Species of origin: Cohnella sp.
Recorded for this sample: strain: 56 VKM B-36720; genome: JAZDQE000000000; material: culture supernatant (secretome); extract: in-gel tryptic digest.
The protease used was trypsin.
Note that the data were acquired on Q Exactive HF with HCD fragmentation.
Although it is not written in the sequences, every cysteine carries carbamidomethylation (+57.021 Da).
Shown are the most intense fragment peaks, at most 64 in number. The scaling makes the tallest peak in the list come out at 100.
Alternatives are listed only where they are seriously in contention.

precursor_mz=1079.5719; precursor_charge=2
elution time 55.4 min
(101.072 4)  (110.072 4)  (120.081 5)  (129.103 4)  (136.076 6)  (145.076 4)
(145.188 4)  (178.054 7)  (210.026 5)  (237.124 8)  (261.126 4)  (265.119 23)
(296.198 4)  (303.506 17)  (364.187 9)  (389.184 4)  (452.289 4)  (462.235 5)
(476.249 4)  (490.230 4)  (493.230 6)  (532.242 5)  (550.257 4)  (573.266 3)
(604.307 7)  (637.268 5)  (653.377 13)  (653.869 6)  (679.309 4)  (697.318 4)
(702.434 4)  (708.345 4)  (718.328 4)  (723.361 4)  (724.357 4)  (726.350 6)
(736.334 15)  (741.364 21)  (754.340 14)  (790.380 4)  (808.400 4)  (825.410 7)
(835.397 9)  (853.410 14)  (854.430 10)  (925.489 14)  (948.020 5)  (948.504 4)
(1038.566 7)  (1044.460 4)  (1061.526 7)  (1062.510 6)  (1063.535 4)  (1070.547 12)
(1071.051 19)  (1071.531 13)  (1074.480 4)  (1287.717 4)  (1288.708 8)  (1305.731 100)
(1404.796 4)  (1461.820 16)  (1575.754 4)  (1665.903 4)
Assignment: TYVEGFGVPGLIAIHQNGTGK
Confidence: 99%
Formula: C98H152N26O29; Theoretical neutral mass: 2157.1219 Da; Explained intensity: 67%; Neutral mass: 2157.129 Da
Explained peaks: 476.25: y5+ | 604.31: y6+ | 741.36: y7+ | 925.49: y9+ | 1038.57: y10+ | 1305.73: y13+ | 1404.80: y14+ | 1461.82: y15+ | 1665.90: y17+ | 265.12: b2+ | 364.19: b3+ | 493.23: b4+ | 550.26: b5+ | 697.32: b6+ | 754.34: b7+ | 853.41: b8+ | 129.10: y1-H2O+ | 723.36: y7-H2O+ | 1287.72: y13-H2O+ | 1288.71: y13-NH3+ | 532.24: b5-H2O+ | 679.31: b6-H2O+ | 736.33: b7-H2O+ | 835.40: b8-H2O+ | 237.12: a2+ | 726.35: a7+ | 825.41: a8+ | 1071.05: precursor-NH3++ | 452.29: internal PGLIA | 101.07: immonium Q | 110.07: immonium H | 120.08: immonium F | 136.08: immonium Y